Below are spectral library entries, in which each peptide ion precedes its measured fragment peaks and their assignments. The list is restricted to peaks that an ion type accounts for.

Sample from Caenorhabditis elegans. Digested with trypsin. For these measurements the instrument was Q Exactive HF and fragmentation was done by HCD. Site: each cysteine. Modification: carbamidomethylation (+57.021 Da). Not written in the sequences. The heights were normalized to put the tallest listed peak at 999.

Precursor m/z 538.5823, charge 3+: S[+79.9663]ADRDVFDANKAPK
{120.081, 999} imm(F)
{626.292, 549} b_6-H3PO4
{527.223, 363} b_5-H3PO4
{244.167, 338} y_2
{505.925, 310} parent-H3PO4³⁺
{129.103, 275} y_1-H2O
{743.408, 274} y_7
{888.388, 238} b_8-H3PO4
{315.204, 186} y_3
{628.382, 168} y_6
{147.113, 156} y_1
{724.267, 152} b_6
{314.694, 142} y_6²⁺
{557.344, 136} y_5
{263.103, 124} internal-FD
{226.155, 111} y_2-H2O
{773.360, 108} b_7-H3PO4
{372.206, 103} y_7²⁺
{636.805, 98} b_12-H3PO4²⁺
{141.066, 93} b_2-H3PO4
{314.184, 90} internal-ANK
{625.200, 81} b_5
{130.087, 75} y_1-NH3
{443.301, 71} y_4
{264.113, 66} b_5-H3PO4²⁺
{890.480, 63} y_8
{385.223, 60} internal-ANKA
{279.176, 56} y_5²⁺
{445.742, 53} y_8²⁺
{243.147, 51} internal-NK
{429.211, 51} internal-DANK
How sure: 99%

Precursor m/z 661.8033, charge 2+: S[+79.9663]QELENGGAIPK
{244.165, 999} y_2
{129.102, 559} y_1-H2O
{327.130, 447} b_3-H3PO4
{198.087, 328} b_2-H3PO4
{898.498, 282} y_9
{147.113, 129} y_1
{102.055, 126} imm(E)
{656.369, 111} y_7
{357.249, 99} y_3
{226.156, 94} y_2-H2O
{130.086, 92} y_1-NH3
{542.328, 82} y_6
How sure: 99%